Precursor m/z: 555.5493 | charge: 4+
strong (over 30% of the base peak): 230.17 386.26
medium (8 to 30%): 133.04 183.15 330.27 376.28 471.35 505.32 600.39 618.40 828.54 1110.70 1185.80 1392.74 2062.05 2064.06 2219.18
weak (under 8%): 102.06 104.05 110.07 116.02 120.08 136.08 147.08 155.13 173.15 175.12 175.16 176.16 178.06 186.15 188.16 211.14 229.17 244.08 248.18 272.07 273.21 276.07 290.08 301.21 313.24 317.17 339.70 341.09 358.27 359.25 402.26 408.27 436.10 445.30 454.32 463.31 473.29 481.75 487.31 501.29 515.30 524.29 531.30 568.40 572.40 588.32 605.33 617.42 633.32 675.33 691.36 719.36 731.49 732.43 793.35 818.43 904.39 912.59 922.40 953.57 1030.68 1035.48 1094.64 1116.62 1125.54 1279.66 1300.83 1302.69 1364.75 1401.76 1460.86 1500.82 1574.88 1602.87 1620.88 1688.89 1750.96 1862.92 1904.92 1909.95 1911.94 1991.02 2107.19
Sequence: (+229.16)-ATEGMVVADK(+229.16)NC(+57.02)SK(+229.16) with a sodium ion in place of a proton (+21.982 Da) (unlocalised) (prob. 40%)
Identified fragments:
230.17	tag ion
2219.18	parent
376.28	y1
133.04	Imm-C(cam)
102.06	Imm-E
588.32	b4
719.36	b5
301.21	b1
1094.64	y5
1401.76	y8
402.26	b2
1302.69	y7
818.43	b6
531.30	b3
273.21	a1
104.05	Imm-M
691.36	a5
1125.54	b9
1688.89	y11
445.30	y2-18
359.25	y1-17
605.33	y3-18
1500.82	y9
358.27	y1-18
463.31	y2

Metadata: Organism(s): Homo sapiens. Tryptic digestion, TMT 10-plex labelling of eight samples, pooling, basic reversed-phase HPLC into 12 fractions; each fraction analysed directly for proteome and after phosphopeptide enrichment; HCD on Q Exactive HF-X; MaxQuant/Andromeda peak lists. The sample: strain: iPSC line with NKX2-1 GFP and SFTPC tdTomato reporters; material: iPSC-derived alveolar epithelial type 2 cells; genotype: doxycycline-inducible KRAS G12D in AAVS1; extract: whole proteome; tmt mix: doxycycline vs vehicle. The protein sample was treated with trypsin for digestion. Spectra from Q Exactive HF-X. The peak lists were processed by MaxQuant, which moves fragments of known charge to their 1+ m/z.